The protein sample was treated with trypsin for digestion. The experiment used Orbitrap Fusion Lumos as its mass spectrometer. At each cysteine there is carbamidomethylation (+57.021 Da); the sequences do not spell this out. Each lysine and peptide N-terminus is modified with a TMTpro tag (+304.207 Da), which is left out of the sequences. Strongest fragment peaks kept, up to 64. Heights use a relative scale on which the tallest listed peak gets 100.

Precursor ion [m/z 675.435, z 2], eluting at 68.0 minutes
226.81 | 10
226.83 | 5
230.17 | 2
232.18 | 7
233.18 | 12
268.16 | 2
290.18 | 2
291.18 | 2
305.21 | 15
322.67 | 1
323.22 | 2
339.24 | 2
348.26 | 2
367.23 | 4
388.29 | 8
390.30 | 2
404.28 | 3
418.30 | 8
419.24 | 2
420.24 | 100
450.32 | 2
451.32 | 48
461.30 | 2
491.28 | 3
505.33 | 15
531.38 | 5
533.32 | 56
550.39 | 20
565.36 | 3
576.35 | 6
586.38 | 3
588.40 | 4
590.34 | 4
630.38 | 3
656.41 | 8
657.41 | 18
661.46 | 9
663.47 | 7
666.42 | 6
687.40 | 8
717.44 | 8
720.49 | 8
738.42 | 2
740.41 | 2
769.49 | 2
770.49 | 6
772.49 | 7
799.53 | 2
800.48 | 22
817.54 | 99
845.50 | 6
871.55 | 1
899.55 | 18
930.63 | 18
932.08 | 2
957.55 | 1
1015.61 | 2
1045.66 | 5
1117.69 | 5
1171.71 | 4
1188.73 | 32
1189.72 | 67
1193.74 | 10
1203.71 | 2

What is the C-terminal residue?
Lysine [K].

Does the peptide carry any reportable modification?
The answer is no.

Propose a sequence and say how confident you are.
DIPGLVK
Match confidence: 99%
Runners-up: n/a

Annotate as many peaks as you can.
mz,ion
268.16,IPG internal
305.21,whole tag
367.23,PGLV internal
420.24,b1
451.32,y1
505.33,a2
533.32,b2
550.39,y2
630.38,b3
663.47,y3
687.40,b4
720.49,y4
772.49,a5
800.48,b5
817.54,y5
871.55,a6
899.55,b6
930.63,y6